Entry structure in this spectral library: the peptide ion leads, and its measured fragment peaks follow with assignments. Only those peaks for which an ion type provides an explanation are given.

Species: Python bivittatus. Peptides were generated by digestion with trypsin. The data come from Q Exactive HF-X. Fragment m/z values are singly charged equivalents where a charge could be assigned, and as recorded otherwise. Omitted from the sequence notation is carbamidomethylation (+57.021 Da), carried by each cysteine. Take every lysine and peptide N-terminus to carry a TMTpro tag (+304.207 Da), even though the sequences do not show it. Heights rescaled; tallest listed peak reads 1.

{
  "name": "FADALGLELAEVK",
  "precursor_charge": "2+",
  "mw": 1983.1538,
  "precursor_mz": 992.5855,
  "data": [[120.081,0.088,"imm. F"],[305.215,0.160,"whole tag"],[424.287,0.060,"a1"],[451.320,0.505,"y1"],[452.283,0.166,"b1"],[523.321,0.075,"b2"],[550.389,0.158,"y2"],[638.347,0.326,"b3"],[679.430,0.114,"y3"],[709.384,0.238,"b4"],[750.468,0.154,"y4"],[794.473,0.041,"a5"],[822.468,0.221,"b5"],[863.553,0.141,"y5"],[879.491,0.204,"b6"],[1121.617,0.206,"b8"],[1162.702,0.159,"y8"],[1234.704,0.130,"b9"],[1275.788,0.054,"y9"],[1305.734,0.098,"b10"],[1346.822,0.124,"y10"],[1434.783,0.153,"b11"],[1533.849,0.095,"b12"],[1984.161,1.000,"precursor"]]
}
Match confidence: high

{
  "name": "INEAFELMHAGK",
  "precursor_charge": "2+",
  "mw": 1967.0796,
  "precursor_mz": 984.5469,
  "data": [[110.072,0.063,"imm. H"],[305.215,0.131,"whole tag"],[390.304,0.088,"a1"],[418.299,0.205,"b1"],[451.320,0.120,"y1"],[508.342,0.261,"y2"],[532.342,0.073,"b2"],[579.379,0.252,"y3"],[661.385,0.123,"b3"],[716.438,0.277,"y4"],[732.422,0.139,"b4"],[847.479,0.128,"y5"],[879.491,0.094,"b5"],[960.562,0.094,"y6"],[1008.533,0.253,"b6"],[1089.606,0.054,"y7"],[1121.616,0.268,"b7"],[1236.675,0.069,"y8"],[1252.657,0.184,"b8"],[1307.715,0.071,"y9"],[1361.725,0.042,"a9"],[1389.719,0.137,"b9"],[1460.754,0.075,"b10"],[1550.796,0.079,"y11"],[1968.088,1.000,"precursor"]]
}
Match confidence: high

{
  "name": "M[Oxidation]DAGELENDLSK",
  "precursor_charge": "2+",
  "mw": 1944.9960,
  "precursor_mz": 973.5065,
  "data": [[305.214,0.185,"whole tag"],[451.320,0.313,"y1"],[452.250,0.067,"b1"],[503.279,0.257,"b2-CH4SO"],[538.352,0.285,"y2"],[567.277,0.150,"b2"],[574.316,0.074,"b3-CH4SO"],[638.314,0.066,"b3"],[651.436,0.363,"y3"],[760.380,0.148,"b5-CH4SO"],[766.463,0.092,"y4"],[824.379,0.113,"b5"],[873.464,0.097,"b6-CH4SO"],[880.506,0.190,"y5"],[1002.506,0.119,"b7-CH4SO"],[1009.549,0.141,"y6"],[1066.505,0.071,"b7"],[1122.633,0.155,"y7"],[1231.576,0.280,"b9-CH4SO"],[1295.574,0.125,"b9"],[1308.698,0.128,"y9"],[1344.661,0.100,"b10-CH4SO"],[1379.736,0.222,"y10"],[1494.760,0.076,"y11"],[1945.998,1.000,"precursor"]]
}
Match confidence: high